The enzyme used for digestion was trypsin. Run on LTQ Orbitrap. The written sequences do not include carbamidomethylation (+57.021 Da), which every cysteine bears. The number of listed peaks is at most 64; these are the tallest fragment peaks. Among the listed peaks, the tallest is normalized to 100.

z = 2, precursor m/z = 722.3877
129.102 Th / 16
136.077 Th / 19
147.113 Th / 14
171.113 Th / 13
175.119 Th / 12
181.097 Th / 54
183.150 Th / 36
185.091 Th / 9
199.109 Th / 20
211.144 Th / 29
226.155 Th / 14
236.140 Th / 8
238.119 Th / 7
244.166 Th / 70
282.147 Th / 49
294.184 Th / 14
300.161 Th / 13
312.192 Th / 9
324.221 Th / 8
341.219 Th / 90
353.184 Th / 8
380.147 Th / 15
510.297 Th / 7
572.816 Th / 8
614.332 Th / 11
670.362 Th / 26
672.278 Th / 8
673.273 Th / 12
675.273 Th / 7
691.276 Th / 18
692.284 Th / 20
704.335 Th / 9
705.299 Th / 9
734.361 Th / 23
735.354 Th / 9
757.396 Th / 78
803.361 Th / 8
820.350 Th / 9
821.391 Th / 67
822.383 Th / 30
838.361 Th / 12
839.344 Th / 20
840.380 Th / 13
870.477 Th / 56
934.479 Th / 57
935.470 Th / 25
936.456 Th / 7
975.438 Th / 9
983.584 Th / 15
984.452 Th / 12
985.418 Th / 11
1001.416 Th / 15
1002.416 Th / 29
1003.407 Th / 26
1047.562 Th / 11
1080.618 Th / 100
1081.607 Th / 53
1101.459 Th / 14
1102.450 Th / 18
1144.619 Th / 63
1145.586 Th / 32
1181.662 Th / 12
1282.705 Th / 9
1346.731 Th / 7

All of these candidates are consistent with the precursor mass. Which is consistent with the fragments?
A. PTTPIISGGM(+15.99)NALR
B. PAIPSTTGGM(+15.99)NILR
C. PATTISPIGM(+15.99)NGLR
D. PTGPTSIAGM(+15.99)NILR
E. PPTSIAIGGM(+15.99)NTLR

Answer: A
Looking at matched b and y ions, we get 11 for A, 2 for B, 2 for C, 4 for D and 2 for E.

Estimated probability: 99%
Ion assignments: a2 at 171.113, y1 at 175.119, b2-H2O at 181.097, b2 at 199.109, b3-H2O at 282.147, internal-TPI-H2O at 294.184, b3 at 300.161, internal-TPI at 312.192, b5 at 510.297, y11++ at 572.816, y12-H2O++ at 614.332, y7-CH4SO at 670.362, y7 at 734.361, y8-CH4SO at 757.396, y8 at 821.391, y9-CH4SO at 870.477, y9 at 934.479, y10 at 1047.562, y11-CH4SO at 1080.618, y11 at 1144.619, y12-CH4SO at 1181.662, y13 at 1346.731